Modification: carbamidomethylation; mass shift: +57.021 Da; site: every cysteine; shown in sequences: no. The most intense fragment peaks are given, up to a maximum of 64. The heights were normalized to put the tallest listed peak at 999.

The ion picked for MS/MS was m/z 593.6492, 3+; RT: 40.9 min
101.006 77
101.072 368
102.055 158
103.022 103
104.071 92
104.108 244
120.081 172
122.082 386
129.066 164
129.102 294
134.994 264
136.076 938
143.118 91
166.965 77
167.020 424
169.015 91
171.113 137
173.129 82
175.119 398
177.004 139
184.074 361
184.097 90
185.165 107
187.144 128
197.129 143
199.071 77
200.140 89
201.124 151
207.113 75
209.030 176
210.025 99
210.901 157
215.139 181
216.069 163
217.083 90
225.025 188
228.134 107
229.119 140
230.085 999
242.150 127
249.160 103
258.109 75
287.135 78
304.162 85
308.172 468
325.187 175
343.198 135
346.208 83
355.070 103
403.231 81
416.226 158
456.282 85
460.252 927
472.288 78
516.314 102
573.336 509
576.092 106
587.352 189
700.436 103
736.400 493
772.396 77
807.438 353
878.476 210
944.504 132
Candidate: LTQLTSEQAAYLGVER
Reliability: high
Modifications: none; Elemental formula: C77H127N21O27; Precursor mass error: +2.7 ppm; Explained intensity: 41%; Backbone bonds with an ion: 11 of 15; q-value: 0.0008; Precursor neutral mass: 1777.926 Da; Residues whose order the peaks leave open: L1-T2, T5-Q8
Matched peaks:
175.12: y1 +R
304.16: y2 +E
403.23: y3 +V
460.25: y4 +G
573.34: y5 +L
736.40: y6 +Y
807.44: y7 +A
878.48: y8 +A
215.14: b2 +LT
343.20: b3 +Q
456.28: b4 +L
287.14: y2-NH3
197.13: b2-H2O
325.19: b3-H2O
187.14: a2
101.07: imm. Q
102.06: imm. E
136.08: imm. Y

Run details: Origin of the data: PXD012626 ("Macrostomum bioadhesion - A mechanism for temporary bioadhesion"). This one is from Macrostomum lignano. Sample conditions: strain: DV1. Digested with trypsin. Mass spectrometer Q Exactive, fragmentation HCD.